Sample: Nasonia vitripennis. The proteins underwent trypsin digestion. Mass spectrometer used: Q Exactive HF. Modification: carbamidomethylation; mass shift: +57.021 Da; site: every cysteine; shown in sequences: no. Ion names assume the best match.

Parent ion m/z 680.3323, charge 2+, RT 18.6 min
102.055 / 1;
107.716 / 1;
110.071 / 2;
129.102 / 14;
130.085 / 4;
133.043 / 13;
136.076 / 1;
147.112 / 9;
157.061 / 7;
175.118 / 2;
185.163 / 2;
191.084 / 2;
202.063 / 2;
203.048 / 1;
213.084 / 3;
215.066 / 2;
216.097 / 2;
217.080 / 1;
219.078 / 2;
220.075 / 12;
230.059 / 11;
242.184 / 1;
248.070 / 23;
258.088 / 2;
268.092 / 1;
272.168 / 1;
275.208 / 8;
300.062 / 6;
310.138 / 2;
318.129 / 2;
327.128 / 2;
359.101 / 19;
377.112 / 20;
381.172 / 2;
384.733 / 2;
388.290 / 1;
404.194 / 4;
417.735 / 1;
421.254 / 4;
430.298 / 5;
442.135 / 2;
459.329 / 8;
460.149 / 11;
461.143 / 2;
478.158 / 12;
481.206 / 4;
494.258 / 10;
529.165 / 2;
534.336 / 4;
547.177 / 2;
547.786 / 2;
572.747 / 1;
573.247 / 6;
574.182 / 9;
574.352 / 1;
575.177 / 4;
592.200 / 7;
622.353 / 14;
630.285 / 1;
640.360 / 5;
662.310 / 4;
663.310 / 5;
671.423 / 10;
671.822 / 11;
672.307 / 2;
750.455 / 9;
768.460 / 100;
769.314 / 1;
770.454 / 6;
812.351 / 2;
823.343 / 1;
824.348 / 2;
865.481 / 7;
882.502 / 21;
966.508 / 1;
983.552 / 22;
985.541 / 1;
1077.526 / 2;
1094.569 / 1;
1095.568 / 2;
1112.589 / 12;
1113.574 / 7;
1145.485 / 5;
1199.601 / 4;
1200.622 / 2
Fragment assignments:
147.112	y1
275.208	y2
388.290	y3
459.329	y4
574.352	y5
768.460	y7
384.733	y7++
882.502	y8
983.552	y9
1112.589	y10
248.070	b2
377.112	b3
478.158	b4
592.200	b5
129.102	y1-H2O
130.085	y1-NH3
750.455	y7-H2O
865.481	y8-NH3
1094.569	y10-H2O
1095.568	y10-NH3
230.059	b2-H2O
359.101	b3-H2O
460.149	b4-H2O
575.177	b5-NH3
133.043	a1
220.075	a2
671.822	parent-NH3++
213.084	internal PD
216.097	internal TN
217.080	internal SE
242.184	internal LK
310.138	internal PPD
318.129	internal SET
494.258	internal PPDAL
622.353	internal PPDALK
102.055	immonium E
Suggested sequence: CSETNPPDALKK (confident, 99%)
Modified residues: only the fixed ones | Formula: C56H94N16O21S | Calculated monoisotopic mass: 1358.6500 Da | Explained intensity: 73% | Backbone bonds with an ion: 9 of 11 | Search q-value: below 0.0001 | Protein match: Protein sleepless (A0A7M6UV42)